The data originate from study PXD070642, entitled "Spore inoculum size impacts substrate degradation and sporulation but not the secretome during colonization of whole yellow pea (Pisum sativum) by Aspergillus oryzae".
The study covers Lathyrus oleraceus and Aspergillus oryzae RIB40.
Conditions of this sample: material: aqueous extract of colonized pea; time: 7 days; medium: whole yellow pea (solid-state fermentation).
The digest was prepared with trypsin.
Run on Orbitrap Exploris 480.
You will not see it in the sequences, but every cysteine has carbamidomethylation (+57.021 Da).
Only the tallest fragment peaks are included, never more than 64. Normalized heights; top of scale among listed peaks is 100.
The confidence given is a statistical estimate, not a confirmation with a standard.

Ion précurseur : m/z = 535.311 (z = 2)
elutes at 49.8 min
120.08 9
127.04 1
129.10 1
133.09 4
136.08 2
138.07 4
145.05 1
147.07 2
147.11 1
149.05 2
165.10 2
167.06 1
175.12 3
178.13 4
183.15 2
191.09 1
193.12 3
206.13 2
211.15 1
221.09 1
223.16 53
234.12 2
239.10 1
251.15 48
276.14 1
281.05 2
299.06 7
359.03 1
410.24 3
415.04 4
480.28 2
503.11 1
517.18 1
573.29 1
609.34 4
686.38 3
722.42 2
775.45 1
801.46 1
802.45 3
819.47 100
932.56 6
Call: HLPITSVFR - 99%
Elemental formula: C50H80N14O12; Calculated monoisotopic mass: 1068.6080 Da; Bond coverage: 5 of 8; Protein: DNA, SC001 (AO090001000291, Q2UNN7); Location: 153-161; Species: Aspergillus oryzae; Residues whose order the peaks leave open: T5-F8
Matched peaks: F immonium = 120.08 | y1 = 175.12 | internal LP-CO = 183.15 | internal LP = 211.15 | a2 = 223.16 | b2 = 251.15 | y7^2 = 410.24 | y5 = 609.34 | y6 = 722.42 | y7-H2O = 801.46 | y7-NH3 = 802.45 | y7 = 819.47 | y8 = 932.56